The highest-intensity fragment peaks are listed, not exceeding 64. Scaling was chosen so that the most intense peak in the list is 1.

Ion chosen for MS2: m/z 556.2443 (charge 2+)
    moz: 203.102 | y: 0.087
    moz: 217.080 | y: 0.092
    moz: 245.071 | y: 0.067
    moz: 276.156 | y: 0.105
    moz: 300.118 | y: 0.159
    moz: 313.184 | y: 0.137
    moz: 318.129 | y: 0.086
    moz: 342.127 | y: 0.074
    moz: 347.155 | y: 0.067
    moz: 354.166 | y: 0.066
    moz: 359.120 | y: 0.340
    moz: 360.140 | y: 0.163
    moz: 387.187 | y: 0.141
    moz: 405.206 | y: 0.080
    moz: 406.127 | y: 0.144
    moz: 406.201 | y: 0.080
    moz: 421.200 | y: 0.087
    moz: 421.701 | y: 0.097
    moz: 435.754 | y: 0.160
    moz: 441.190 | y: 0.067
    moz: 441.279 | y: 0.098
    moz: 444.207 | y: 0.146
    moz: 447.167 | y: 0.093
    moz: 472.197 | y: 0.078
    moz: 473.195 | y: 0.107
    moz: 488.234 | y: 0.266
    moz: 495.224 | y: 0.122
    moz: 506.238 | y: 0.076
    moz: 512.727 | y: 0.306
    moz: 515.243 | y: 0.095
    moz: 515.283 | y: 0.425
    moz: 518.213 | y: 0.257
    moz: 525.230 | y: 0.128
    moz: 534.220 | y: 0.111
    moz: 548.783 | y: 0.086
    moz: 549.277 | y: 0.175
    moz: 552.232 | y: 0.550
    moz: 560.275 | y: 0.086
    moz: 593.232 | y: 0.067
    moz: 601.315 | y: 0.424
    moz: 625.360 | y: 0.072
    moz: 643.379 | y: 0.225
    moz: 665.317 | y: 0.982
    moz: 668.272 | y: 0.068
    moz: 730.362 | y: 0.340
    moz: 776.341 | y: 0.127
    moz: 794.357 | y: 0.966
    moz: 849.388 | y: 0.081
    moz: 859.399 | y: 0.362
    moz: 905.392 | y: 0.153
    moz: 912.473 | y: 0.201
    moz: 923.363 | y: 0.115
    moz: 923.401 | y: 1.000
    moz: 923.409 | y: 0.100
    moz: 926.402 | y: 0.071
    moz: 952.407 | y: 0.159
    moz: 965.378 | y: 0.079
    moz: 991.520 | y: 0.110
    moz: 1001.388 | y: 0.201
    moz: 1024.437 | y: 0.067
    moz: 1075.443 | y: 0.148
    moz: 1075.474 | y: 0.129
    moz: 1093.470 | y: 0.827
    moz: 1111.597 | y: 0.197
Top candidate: STEEIM[+15.9949]EEK - very strong
PTMs: oxidation on M6 | Molecular formula: C44H74N10O21S | Matched intensity: 52% | Bonds covered: 7 of 8 | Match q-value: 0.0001 | Protein: Manganese transporter SMF1 (SMF1, P38925) | Residues: 315-323 | Species: Saccharomyces cerevisiae | Observed mass: 1110.474 Da | Order not fixed by the main ion series: M6-E7
Annotation: 276.16 is y2; 552.23 is y4; 665.32 is y5; 794.36 is y6; 923.40 is y7; 1024.44 is y8; 512.73 is y8 2+; 318.13 is b3; 447.17 is b4; 965.38 is b8; 387.19 is y3-H2O; 488.23 is y4-CH4SO; 534.22 is y4-H2O; 601.32 is y5-CH4SO; 730.36 is y6-CH4SO; 776.34 is y6-H2O; 859.40 is y7-CH4SO; 905.39 is y7-H2O; 300.12 is b3-H2O; 342.13 is int TEE-H2O; 360.14 is int TEE; 406.13 is int M[+15.9949]EE

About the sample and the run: The specimen is from Saccharomyces cerevisiae. Sample details: strain: BY4741; material: isolated vacuoles; genotype: vps35 deletion; time: stationary phase. Digestion protease: trypsin. Measured on timsTOF Pro.